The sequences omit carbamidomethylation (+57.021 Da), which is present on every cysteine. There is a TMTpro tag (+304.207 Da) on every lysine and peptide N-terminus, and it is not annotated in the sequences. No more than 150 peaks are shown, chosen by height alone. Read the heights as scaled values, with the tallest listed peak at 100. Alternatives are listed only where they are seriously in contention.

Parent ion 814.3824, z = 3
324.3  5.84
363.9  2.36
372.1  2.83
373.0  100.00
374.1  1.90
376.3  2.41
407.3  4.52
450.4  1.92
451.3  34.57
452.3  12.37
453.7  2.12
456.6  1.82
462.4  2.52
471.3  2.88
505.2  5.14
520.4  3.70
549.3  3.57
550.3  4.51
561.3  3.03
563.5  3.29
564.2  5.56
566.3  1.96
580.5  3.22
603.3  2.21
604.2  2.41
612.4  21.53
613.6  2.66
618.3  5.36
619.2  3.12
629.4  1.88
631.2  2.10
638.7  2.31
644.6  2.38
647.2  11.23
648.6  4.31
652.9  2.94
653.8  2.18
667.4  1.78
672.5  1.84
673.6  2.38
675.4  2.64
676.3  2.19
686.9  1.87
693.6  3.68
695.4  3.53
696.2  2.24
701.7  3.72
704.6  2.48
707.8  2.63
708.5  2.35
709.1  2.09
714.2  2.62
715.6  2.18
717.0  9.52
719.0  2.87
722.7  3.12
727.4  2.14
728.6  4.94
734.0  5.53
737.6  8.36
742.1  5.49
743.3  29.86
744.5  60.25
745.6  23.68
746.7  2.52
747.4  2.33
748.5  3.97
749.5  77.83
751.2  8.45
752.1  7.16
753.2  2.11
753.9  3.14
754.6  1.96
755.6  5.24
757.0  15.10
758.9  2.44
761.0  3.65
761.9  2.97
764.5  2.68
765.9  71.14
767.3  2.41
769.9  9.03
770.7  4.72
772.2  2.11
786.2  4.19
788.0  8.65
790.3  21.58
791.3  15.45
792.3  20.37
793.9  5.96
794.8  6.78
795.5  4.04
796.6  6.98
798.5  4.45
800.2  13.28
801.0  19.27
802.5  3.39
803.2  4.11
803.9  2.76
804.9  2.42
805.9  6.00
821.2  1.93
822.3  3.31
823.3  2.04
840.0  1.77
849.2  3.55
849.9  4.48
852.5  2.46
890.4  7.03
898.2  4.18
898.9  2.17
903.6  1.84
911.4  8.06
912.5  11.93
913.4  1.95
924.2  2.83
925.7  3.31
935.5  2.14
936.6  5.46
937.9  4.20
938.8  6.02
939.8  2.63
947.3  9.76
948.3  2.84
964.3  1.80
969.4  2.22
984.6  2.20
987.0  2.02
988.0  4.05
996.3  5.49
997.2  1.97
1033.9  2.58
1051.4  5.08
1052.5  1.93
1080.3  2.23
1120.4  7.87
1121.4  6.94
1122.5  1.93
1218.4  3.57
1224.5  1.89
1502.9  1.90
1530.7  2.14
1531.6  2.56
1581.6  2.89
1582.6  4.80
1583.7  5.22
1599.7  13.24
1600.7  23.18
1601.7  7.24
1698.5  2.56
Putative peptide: AELGM[Oxidation]NDS[Phospho]PSQS[Phospho]PPVK (0.98)
Mods: oxidation on M5, phosphorylation on S8 and phosphorylation on S12 | Chemical formula: C85[13C]14H165N21[15N]4O39P2S | Theoretical neutral mass: 2440.1244 Da | Precursor mass error: +0.4 ppm | Share of listed intensity explained: 43% | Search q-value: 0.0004 | Neutral mass: 2440.125 Da | Order not fixed by the main ion series: P9-Q11
Annotated peaks:
- 373.0: y4++
- 376.3: b1
- 451.3: y1
- 452.3: y1 isotope
- 505.2: b2
- 550.3: y2
- 612.4: y8++
- 618.3: b3
- 675.4: b4
- 717.0: b11-H3PO4++
- 744.5: y4
- 745.6: y4 isotope
- 757.0: b11-H2O++
- 765.9: b11++
- 800.2: b12-H3PO4++
- 822.3: b5
- 823.3: b5 isotope
- 911.4: y5
- 912.5: y13++
- 936.6: b6
- 947.3: b15-H3PO4++
- 1051.4: b7
- 1052.5: b7 isotope
- 1120.4: b8-H3PO4
- 1121.4: b8-H3PO4 isotope
- 1218.4: b8
- 1530.7: b11
- 1599.7: b12-H3PO4

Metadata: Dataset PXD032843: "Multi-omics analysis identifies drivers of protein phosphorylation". Material from Mus musculus was analysed. The sample: strain: Collaborative Cross strains (mixed in multiplex); material: kidney; treatment: fasted 6 hours; extract: Fe-NTA phosphopeptide enrichment; multiplexed samples: male and female mice of 58 Collaborative Cross strains plus pooled reference. Enzyme used for proteolysis: trypsin. The fragmentation method was CID. MS2 resolution: low (0.5 m/z tolerance).